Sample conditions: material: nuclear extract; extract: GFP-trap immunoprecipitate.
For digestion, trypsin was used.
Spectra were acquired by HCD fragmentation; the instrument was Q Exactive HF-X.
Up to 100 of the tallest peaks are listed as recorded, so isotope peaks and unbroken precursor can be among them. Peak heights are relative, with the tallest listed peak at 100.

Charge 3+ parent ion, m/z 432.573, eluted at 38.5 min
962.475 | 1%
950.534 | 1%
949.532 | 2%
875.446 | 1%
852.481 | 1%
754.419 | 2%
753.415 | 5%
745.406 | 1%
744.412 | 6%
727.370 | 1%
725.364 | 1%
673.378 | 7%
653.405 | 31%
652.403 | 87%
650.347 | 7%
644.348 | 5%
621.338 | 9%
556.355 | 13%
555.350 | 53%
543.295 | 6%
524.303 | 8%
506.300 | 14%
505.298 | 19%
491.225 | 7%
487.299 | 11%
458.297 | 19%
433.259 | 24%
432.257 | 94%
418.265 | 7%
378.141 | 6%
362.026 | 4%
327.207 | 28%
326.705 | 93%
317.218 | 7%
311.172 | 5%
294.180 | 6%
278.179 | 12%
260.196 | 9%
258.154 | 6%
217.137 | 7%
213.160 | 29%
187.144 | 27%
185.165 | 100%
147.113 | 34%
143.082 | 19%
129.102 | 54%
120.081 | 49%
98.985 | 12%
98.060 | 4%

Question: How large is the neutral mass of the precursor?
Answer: Neutral mass = 3 × (m/z − 1.00728) = 1294.697 Da.

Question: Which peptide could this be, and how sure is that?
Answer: SMKPVTFSTGIK
Confidence: 0.99

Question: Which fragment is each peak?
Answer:
mz,ion
129.10,y1-H2O
120.08,Imm-F
147.11,y1
505.30,y5
260.20,y2
317.22,y3
418.27,y4
543.30,b5
644.35,b6
753.42,y7
949.53,y9
754.42,y7 13C
950.53,y9 13C
852.48,y8

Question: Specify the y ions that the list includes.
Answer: y1, y2, y3, y4, y5, y7, y8 and y9.

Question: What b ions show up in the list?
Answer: b5 and b6.